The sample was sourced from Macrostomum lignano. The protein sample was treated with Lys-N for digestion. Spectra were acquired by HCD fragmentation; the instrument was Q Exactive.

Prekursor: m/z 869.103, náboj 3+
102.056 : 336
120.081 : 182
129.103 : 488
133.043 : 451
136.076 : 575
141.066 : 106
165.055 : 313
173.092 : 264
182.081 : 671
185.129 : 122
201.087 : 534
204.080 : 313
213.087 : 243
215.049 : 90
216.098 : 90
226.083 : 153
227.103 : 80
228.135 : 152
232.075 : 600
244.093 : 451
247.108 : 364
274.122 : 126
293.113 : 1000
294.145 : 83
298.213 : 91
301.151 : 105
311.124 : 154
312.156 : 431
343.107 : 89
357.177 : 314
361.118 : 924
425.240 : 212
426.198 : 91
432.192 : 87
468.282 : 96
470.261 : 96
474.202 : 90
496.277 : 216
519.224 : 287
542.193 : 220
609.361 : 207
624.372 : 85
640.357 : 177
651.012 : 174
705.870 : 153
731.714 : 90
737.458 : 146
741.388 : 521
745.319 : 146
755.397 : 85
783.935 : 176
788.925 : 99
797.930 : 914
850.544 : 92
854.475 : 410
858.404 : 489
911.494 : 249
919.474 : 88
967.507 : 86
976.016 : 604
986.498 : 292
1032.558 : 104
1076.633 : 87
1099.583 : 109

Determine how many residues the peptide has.
23 residues.

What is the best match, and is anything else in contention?
KGDMSPELKPDVLALINEIC[Carbamidomethyl]AEY
Match probability: 99%

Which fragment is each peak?
m/z 102.056: immonium E
m/z 133.043: immonium C(cam)
m/z 136.076: immonium Y
m/z 173.092: internal-AE-CO
m/z 182.081: y1
m/z 185.129: internal-LA
m/z 201.087: internal-AE
m/z 204.080: internal-C[Carbamidomethyl]A-CO
m/z 213.087: internal-PD
m/z 216.098: internal-NE-CO
m/z 226.083: internal-NE-H2O
m/z 227.103: internal-PE
m/z 228.135: internal-IN
m/z 232.075: internal-C[Carbamidomethyl]A
m/z 244.093: internal-NE
m/z 274.122: internal-IC[Carbamidomethyl]
m/z 293.113: y2-H2O
m/z 298.213: internal-LAL
m/z 301.151: b3
m/z 311.124: y2
m/z 312.156: internal-PDV
m/z 343.107: internal-C[Carbamidomethyl]AE-H2O
m/z 357.177: internal-INE
m/z 361.118: internal-C[Carbamidomethyl]AE
m/z 425.240: internal-PDVL
m/z 432.192: b4
m/z 468.282: internal-PELK
m/z 470.261: internal-LINE
m/z 474.202: internal-EIC[Carbamidomethyl]A
m/z 496.277: internal-PDVLA
m/z 519.224: b5
m/z 542.193: y4
m/z 609.361: internal-PDVLAL
m/z 705.870: b13^2
m/z 741.388: b14^2
m/z 745.319: b7
m/z 788.925: b15-H2O^2
m/z 797.930: b15^2
m/z 854.475: b16^2
m/z 858.404: b8
m/z 911.494: b17^2
m/z 967.507: b18-NH3^2
m/z 976.016: b18^2
m/z 986.498: b9
m/z 1032.558: b19^2

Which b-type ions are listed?
b3, b4, b5, b7, b8, b9, b13, b14, b15, b16, b17, b18 and b19.